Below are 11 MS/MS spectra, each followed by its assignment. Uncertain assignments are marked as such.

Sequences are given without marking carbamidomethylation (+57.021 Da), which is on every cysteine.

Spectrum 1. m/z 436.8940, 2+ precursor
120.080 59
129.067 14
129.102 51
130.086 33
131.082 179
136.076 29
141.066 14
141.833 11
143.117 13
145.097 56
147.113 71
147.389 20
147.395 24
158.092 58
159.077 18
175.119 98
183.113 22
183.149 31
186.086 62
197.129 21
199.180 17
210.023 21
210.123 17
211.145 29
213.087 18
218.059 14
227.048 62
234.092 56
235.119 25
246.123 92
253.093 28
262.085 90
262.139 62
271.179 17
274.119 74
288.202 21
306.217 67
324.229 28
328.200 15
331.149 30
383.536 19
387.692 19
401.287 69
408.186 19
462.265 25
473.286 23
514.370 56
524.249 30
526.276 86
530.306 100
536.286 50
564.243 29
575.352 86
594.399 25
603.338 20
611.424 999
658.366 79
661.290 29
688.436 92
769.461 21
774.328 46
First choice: not identified

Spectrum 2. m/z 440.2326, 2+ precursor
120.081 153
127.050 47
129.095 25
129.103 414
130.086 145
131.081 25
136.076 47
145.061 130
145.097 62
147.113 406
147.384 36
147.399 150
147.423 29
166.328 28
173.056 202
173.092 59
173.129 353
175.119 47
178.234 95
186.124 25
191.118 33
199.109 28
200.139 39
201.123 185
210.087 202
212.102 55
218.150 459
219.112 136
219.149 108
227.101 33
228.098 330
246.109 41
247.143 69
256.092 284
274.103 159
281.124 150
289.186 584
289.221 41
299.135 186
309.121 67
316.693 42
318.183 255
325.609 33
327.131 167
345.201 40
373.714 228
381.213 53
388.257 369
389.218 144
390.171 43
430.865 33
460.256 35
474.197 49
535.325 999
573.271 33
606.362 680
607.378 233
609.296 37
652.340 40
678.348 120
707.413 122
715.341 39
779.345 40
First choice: DGTAFVAAK (0.99)
Monoisotopic mass: 878.4498 Da
From protein: protein-histidine N-methyltransferase (LOC113498461, A0A7E5W150)
Fragment annotation: 535.325 -> y5 | 606.362 -> y6 | 289.186 -> y3 | 218.150 -> y2 | 129.103 -> y1-H2O | 147.113 -> y1 | 388.257 -> y4 | 256.092 -> b3-H2O | 318.183 -> int(AFV) | 373.714 -> y8-H2O++ | 173.056 -> b2 | 201.123 -> y2-NH3 | 327.131 -> b4-H2O | 274.103 -> b3 | 120.081 -> immonium F | 130.086 -> y1-NH3 | 389.218 -> int(AFVA) | 219.112 -> int(AF) | 145.061 -> a2 | 707.413 -> y7 | 219.149 -> int(FV-CO) | 247.143 -> int(FV) | 145.097 -> int(TA-CO) | 173.092 -> int(TA) | 474.197 -> b5-H2O | 246.109 -> a3 | 345.201 -> y7-H2O++ | 200.139 -> y2-H2O | 715.341 -> b8-H2O | 573.271 -> b6-H2O | 191.118 -> int(AF-CO)

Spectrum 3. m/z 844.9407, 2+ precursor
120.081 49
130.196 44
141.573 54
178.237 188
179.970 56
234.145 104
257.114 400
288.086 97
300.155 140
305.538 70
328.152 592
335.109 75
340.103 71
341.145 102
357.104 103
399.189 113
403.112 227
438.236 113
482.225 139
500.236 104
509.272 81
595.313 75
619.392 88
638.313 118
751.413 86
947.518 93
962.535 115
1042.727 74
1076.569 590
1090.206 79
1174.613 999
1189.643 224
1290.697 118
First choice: no confident match

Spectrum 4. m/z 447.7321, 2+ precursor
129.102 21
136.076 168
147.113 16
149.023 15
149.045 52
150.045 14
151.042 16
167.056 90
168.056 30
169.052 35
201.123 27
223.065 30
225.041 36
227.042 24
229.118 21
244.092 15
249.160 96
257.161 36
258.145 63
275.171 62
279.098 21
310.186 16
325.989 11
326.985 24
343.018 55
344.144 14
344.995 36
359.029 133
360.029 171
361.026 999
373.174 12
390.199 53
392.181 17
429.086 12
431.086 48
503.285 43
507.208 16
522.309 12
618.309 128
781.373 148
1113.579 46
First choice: IYDIDQK (0.95)
Monoisotopic mass: 893.4494 Da
From protein: Ras GTPase-activating-like protein IQGAP1 (LOC113496366, A0A7E5VSN3)
Fragment annotation: 136.076 -> immonium Y | 781.373 -> y6 | 618.309 -> y5 | 249.160 -> a2 | 258.145 -> y2-NH3 | 275.171 -> y2 | 390.199 -> y3 | 503.285 -> y4 | 257.161 -> y2-H2O | 129.102 -> y1-H2O | 392.181 -> b3 | 147.113 -> y1 | 507.208 -> int(YDID) | 344.144 -> int(DID) | 373.174 -> y3-NH3

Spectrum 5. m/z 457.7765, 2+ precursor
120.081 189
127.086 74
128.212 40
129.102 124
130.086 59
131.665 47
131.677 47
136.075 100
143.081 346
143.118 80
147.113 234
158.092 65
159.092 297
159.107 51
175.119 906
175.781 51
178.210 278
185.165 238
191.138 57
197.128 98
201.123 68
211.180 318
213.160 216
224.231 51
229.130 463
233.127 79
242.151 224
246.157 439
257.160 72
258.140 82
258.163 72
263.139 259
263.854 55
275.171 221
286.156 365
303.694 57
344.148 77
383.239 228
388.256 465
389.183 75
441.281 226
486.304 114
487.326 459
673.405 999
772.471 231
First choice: AAVWVLQK (0.95)
Monoisotopic mass: 913.5385 Da
Fragment annotation: 673.405 -> y5 | 388.256 -> y3 | 487.326 -> y4 | 143.081 -> b2 | 159.092 -> immonium W | 147.113 -> y1 | 772.471 -> y6 | 242.151 -> b3 | 275.171 -> y2 | 129.102 -> y1-H2O | 257.160 -> y2-H2O | 130.086 -> y1-NH3

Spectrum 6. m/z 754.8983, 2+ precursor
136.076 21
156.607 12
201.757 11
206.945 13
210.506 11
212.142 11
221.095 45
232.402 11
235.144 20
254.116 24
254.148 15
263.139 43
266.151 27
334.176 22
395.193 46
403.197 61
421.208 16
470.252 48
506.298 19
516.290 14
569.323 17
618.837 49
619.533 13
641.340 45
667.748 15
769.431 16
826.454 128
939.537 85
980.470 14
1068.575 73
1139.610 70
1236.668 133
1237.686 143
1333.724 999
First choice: SSPPAELGSLVHASR picked at isotope +1 (0.90)
Monoisotopic mass: 1506.7791 Da
Fragment annotation: 1333.724 -> y13 | 1236.668 -> y12 | 826.454 -> y8 | 939.537 -> y9 | 1068.575 -> y10 | 1139.610 -> y11 | 618.837 -> y12++ | 470.252 -> y4 | 395.193 -> int(PPAE) | 266.151 -> int(PPA) | 254.116 -> b3-H2O | 769.431 -> y7

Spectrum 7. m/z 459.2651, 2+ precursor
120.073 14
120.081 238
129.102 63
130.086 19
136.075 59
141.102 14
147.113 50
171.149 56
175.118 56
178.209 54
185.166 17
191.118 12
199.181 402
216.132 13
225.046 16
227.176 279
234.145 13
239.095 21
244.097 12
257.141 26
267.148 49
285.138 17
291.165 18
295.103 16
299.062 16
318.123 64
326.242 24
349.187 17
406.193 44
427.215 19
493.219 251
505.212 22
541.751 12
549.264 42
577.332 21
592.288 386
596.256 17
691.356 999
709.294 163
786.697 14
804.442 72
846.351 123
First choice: IIVVSACR (0.98)
Monoisotopic mass: 916.5164 Da
Fragment annotation: 691.356 -> y6 | 199.181 -> a2 | 592.288 -> y5 | 227.176 -> b2 | 493.219 -> y4 | 804.442 -> y7 | 318.123 -> y2-NH3 | 175.118 -> y1 | 326.242 -> b3

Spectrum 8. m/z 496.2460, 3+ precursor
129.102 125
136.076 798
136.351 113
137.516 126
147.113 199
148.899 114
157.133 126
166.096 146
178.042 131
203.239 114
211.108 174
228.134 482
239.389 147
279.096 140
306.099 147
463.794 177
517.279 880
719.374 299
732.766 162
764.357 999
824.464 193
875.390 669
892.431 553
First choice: no reliable match

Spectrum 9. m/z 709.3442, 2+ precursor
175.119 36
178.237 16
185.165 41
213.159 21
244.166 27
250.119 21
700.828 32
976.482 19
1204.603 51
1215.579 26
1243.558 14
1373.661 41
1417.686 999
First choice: not identified

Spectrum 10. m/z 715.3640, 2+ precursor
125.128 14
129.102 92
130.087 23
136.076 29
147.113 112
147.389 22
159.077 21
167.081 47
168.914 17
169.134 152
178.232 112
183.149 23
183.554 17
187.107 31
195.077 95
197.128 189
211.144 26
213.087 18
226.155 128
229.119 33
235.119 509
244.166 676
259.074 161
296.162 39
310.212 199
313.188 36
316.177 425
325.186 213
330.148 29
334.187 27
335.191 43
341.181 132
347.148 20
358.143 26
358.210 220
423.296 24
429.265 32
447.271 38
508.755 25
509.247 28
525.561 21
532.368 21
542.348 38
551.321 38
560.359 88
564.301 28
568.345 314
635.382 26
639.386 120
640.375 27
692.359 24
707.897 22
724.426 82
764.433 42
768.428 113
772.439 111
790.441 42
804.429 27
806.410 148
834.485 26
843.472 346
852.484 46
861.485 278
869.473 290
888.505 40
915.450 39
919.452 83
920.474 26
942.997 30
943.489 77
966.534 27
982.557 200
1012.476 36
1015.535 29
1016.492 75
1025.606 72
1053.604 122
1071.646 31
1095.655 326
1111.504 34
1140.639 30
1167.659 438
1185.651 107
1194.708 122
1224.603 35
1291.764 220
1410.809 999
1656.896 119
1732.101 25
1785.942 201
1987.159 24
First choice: none found

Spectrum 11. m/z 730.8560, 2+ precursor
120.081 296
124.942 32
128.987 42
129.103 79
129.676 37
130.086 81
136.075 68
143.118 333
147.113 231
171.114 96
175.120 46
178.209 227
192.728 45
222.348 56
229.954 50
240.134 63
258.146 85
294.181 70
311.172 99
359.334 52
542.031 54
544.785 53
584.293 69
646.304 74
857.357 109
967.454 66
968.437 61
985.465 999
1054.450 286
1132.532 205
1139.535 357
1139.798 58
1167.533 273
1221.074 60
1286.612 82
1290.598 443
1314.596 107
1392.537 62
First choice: no peptide assigned

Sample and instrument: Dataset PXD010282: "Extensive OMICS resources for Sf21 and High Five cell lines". Organisms in this study: Spodoptera frugiperda and Trichoplusia ni. Digestion of the proteins employed trypsin. Where isotope peaks gave a fragment's charge, it was converted to its singly charged m/z.